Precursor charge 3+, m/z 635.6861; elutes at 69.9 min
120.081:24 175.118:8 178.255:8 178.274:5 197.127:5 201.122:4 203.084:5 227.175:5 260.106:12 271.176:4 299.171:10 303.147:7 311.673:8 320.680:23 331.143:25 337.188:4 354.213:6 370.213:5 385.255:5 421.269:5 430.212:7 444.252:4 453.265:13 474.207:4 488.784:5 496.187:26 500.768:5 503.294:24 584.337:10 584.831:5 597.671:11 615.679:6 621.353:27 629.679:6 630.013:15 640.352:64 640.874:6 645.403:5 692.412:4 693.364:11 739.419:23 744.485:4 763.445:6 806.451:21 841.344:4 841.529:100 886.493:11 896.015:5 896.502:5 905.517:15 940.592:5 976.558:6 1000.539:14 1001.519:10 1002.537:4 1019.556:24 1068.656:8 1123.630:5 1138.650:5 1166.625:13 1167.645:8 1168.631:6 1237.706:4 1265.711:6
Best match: (+43.01)-APIRPDIVNFVHTNLR (likely, 80%)
Precursor neutral mass: 1904.036 Da
Fragment matches: [(120.081, "imm. F"), (175.118, "y1"), (271.176, "y2-NH3"), (311.673, "y5-H2O²⁺"), (320.680, "y5²⁺"), (370.213, "y6²⁺"), (444.252, "b8-H2O²⁺"), (453.265, "b8²⁺"), (500.768, "y8²⁺"), (503.294, "y4"), (597.671, "y15³⁺"), (629.679, "precursor-H2O³⁺"), (630.013, "precursor-NH3³⁺"), (640.352, "y5"), (692.412, "internal PIRPDI"), (693.364, "b6"), (739.419, "y6"), (806.451, "b7"), (886.493, "y7"), (896.015, "y15²⁺"), (905.517, "b8"), (1000.539, "y8"), (1002.537, "b9-NH3"), (1019.556, "b9"), (1166.625, "b10"), (1237.706, "a11"), (1265.711, "b11")]

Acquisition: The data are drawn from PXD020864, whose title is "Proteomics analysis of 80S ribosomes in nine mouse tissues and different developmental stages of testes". The analysed material came from Mus musculus. Proteolysis was carried out with trypsin. Precursors were fragmented using HCD; instrument: Orbitrap Fusion Lumos.